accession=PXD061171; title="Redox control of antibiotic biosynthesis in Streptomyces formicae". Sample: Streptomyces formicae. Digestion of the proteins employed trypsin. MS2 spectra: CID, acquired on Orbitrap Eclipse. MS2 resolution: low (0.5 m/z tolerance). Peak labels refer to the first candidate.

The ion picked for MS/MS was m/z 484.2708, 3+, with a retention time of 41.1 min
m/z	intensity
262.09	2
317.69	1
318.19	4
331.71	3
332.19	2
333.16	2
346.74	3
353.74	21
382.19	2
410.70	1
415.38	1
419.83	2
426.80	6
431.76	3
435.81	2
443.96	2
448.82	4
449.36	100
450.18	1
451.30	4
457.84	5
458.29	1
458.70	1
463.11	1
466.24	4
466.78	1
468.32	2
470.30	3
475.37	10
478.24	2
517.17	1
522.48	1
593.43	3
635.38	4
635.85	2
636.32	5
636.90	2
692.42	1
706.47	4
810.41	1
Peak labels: 475.37 (b2), 635.38 (b3)
Candidates:
  [+304.2071]-VAC[+57.0215]GNRRASR (prob. 0.90)
Molecular formula: C51[13C]7H104N22[15N]2O17S; Calculated mass: 1449.7908 Da; Precursor error: -0.1 ppm; Backbone bonds with an ion: 2 of 9; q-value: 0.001; Protein match: Replication initiation protein (J4032_35955, A0ABY3WU38); Position in protein: 76-85; Species: Streptomyces formicae; Order not fixed by the main ion series: V1-A2, G4-R10